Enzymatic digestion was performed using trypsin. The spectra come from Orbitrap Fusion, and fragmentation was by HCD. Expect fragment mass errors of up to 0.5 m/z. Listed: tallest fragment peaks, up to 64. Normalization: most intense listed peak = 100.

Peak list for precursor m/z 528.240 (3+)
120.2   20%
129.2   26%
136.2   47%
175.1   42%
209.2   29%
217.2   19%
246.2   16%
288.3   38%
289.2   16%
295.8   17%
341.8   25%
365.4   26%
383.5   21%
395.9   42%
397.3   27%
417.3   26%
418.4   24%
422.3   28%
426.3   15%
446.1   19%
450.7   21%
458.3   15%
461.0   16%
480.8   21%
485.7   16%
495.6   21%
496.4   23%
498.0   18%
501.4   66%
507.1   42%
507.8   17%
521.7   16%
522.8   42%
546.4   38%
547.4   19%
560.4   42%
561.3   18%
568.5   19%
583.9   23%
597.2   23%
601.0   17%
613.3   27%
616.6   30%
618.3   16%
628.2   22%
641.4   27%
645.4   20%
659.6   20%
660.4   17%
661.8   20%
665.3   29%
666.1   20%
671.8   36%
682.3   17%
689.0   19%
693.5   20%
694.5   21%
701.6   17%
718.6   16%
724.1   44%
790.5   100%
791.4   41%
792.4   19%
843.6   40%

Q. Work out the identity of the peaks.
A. {"y1": 175.1, "y2": 288.3, "y3": 417.3, "y3^2": 209.2, "y4": 546.4, "y5": 693.5, "y6": 790.5, "y6^2": 395.9, "y11^2": 718.6, "b5": 665.3, "b6^2": 397.3, "b9^2": 583.9, "imm(F)": 120.2, "y6 13C": 791.4}

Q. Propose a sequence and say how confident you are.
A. M[Oxidation]NEHHQPFEEIR (98%)

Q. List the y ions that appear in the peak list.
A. y1, y2, y3, y4, y5, y6 and y11.

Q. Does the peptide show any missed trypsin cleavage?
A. There are none.